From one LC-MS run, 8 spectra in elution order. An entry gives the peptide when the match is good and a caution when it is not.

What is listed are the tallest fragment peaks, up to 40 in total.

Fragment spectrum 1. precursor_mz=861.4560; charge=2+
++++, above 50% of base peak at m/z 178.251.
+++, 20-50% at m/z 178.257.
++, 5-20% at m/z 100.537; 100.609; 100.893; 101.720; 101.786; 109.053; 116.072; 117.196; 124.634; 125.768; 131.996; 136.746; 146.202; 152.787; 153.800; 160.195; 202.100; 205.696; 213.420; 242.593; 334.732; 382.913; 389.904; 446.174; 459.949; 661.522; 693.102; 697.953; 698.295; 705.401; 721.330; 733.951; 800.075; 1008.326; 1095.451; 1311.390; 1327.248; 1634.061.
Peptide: none found
Measured neutral mass: 1720.897 Da

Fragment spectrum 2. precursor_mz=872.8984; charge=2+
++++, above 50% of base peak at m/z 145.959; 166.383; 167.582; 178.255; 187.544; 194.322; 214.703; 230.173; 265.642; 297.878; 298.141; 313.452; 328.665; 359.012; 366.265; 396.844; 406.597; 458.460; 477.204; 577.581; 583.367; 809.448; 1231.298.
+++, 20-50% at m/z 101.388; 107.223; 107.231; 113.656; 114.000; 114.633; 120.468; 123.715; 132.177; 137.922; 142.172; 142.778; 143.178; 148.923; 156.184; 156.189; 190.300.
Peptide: unassigned
Measured neutral mass: 1743.782 Da

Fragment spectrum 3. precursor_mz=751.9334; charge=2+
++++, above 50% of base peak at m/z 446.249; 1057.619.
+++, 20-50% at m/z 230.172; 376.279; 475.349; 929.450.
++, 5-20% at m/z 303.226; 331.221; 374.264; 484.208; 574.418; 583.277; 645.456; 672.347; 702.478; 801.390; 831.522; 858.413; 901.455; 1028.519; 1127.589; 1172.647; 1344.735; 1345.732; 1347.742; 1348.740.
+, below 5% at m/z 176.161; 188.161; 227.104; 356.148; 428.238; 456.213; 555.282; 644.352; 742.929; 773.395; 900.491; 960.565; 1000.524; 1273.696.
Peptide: [TMT6plex]-TDPEEGAVVK[TMT6plex]
Assignment confidence: confident
Calculated monoisotopic mass: 1501.8394 Da; Measured neutral mass: 1501.852 Da
Ions assigned:
376.279 y1
475.349 y2
574.418 y3
645.456 y4
702.478 y5
831.522 y6
960.565 y7
1057.619 y8
1172.647 y9
331.221 b1
446.249 b2
672.347 b4
801.390 b5
858.413 b6
929.450 b7
1028.519 b8
1127.589 b9
428.238 b2-H2O
303.226 a1
644.352 a4
773.395 a5
901.455 a7
1000.524 a8
742.929 prec-H2O^2
227.104 internal-PE
356.148 internal-PEE
484.208 internal-PEEGA
583.277 internal-PEEGAV
230.172 intact tag

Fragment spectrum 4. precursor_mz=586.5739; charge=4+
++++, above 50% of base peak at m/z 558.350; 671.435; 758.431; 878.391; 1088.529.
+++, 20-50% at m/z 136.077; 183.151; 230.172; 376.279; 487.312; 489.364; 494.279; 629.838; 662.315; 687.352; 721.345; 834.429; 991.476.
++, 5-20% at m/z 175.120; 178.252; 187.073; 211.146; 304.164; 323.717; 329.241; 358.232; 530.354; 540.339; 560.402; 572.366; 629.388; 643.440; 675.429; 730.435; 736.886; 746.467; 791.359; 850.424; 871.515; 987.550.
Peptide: [TMT6plex]-QLTGEIVDAAEPEDK[TMT6plex]NR
Assignment confidence: confident
Calculated monoisotopic mass: 2342.2483 Da; Measured neutral mass: 2342.266 Da
Ions assigned:
175.120 y1
323.717 y3^2
987.550 y6
494.279 y6^2
629.838 y9^2
687.352 y10^2
736.886 y11^2
358.232 b1
572.366 b3
629.388 b4
758.431 b5
871.515 b6
730.435 a5
230.172 intact tag

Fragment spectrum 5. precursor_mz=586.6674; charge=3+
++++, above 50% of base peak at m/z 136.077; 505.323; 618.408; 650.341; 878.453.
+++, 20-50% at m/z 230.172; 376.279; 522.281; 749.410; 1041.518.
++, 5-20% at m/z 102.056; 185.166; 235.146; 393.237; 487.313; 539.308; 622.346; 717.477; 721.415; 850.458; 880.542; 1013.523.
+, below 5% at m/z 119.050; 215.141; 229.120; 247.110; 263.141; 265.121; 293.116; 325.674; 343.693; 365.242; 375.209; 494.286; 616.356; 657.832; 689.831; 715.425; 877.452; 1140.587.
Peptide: [TMT6plex]-YEQVEYVIEK[TMT6plex]
Assignment confidence: confident
Calculated monoisotopic mass: 1756.9653 Da; Measured neutral mass: 1756.980 Da
Ions assigned:
376.279 y1
505.323 y2
618.408 y3
717.477 y4
880.542 y5
393.237 b1
522.281 b2
650.341 b3
749.410 b4
878.453 b5
1041.518 b6
1140.587 b7
487.313 y2-H2O
365.242 a1
494.286 a2
622.346 a3
721.415 a4
850.458 a5
1013.523 a6
229.120 internal-VE
235.146 internal-YV-CO
263.141 internal-YV
265.121 internal-EY-CO
293.116 internal-EY
102.056 imm. E
136.077 imm. Y
230.172 intact tag

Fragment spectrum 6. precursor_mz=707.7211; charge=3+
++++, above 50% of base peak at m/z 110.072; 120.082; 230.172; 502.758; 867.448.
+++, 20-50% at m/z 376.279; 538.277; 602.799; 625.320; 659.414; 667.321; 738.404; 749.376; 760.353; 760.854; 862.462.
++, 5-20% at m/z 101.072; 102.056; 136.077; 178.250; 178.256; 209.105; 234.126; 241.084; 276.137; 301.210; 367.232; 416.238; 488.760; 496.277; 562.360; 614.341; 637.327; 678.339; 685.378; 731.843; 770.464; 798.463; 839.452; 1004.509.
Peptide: [TMT6plex]-AM[Oxidation]TEALITEQEPWK[TMT6plex]
Assignment confidence: probable
Calculated monoisotopic mass: 2120.1229 Da; Measured neutral mass: 2120.141 Da
Ions assigned:
376.279 y1
562.360 y2
659.414 y3
301.210 b1
678.339 b4
749.376 b5
862.462 b6
614.341 b4-CH4SO
685.378 b5-CH4SO
798.463 b6-CH4SO
101.072 imm. Q
102.056 imm. E
230.172 intact tag

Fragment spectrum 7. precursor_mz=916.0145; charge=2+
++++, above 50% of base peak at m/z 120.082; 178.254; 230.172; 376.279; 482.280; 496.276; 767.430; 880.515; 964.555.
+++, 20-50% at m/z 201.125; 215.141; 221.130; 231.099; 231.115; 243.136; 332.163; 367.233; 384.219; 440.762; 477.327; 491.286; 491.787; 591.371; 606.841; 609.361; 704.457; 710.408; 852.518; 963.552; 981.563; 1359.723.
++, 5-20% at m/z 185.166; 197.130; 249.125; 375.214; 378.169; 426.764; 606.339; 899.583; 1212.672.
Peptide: [TMT6plex]-HELTGLTFTEIEVL
Assignment confidence: likely
Measured neutral mass: 1830.014 Da
Ions assigned:
367.233 b1
496.276 b2
609.361 b3
710.408 b4
767.430 b5
880.515 b6
981.563 b7
491.286 b7^2
963.552 b7-H2O
482.280 b7-H2O^2
606.339 b9-H2O^2
852.518 a6
197.130 internal-LT-H2O
215.141 internal-LT
221.130 internal-TF-CO
231.099 internal-TE
231.115 internal-TF-H2O
243.136 internal-EL
249.125 internal-TF
378.169 internal-FTE
120.082 imm. F
230.172 intact tag
491.787 b7^2 13C
964.555 b7-H2O 13C

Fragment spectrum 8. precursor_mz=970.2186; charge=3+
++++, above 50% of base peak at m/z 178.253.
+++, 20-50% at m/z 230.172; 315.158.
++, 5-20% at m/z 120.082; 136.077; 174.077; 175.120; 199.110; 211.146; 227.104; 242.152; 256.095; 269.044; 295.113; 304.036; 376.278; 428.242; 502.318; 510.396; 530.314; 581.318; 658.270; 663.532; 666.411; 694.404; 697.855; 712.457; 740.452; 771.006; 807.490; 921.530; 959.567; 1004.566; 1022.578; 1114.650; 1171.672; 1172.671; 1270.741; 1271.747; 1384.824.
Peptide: unknown
Measured neutral mass: 2907.634 Da

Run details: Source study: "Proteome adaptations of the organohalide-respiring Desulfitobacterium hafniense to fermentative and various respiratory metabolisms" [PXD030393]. The sample was obtained from Desulfitobacterium hafniense DCB-2. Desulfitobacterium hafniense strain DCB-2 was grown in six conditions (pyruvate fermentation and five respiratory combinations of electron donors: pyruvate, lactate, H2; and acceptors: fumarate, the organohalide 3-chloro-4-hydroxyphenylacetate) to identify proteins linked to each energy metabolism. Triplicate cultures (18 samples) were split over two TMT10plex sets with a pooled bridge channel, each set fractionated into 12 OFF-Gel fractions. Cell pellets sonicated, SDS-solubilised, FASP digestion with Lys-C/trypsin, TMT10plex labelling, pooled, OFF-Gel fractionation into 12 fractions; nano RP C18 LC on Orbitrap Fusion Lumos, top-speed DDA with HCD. Recorded for this sample: strain: DCB-2; material: cells; extract: OFF-Gel peptide fraction; fraction: 01. The protein sample was treated with trypsin for digestion. Mass spectrometer Orbitrap Fusion Lumos, fragmentation HCD.